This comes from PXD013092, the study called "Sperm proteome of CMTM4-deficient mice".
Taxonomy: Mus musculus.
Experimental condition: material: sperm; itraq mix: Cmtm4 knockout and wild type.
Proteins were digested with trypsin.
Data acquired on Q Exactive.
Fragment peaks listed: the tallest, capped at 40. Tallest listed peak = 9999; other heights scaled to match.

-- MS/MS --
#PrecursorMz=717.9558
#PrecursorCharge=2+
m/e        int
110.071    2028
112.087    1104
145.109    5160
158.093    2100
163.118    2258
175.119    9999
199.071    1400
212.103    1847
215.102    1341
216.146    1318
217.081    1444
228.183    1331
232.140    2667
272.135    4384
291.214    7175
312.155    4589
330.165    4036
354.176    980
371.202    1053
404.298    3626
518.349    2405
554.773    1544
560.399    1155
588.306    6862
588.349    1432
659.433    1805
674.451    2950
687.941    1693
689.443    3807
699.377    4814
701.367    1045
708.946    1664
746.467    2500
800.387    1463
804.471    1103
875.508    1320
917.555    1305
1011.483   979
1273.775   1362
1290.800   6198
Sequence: (+144.10)-TK(+144.10)LDELK(+144.10)R
P(correct): 0.99
PTMs: an iTRAQ 4-plex tag on the N-terminus, an iTRAQ 4-plex tag on K2 and an iTRAQ 4-plex tag on K7
Elemental formula: C55[13C]9H115N16[15N]3O17
Monoisotopic mass: 1433.8931 Da
Share of listed intensity explained: 31%
Backbone bonds with an ion: 5 of 7
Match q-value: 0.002
Protein's organism: Mus musculus
Labelled peaks: y1 at 175.119, y3 at 560.399, y4 at 689.443, y5 at 804.471, y6 at 917.555, b2 at 518.349, b4 at 746.467, b5 at 875.508, y1-NH3 at 158.093, prec-H2O++ at 708.946, immonium R-NH3 at 112.087, intact tag at 145.109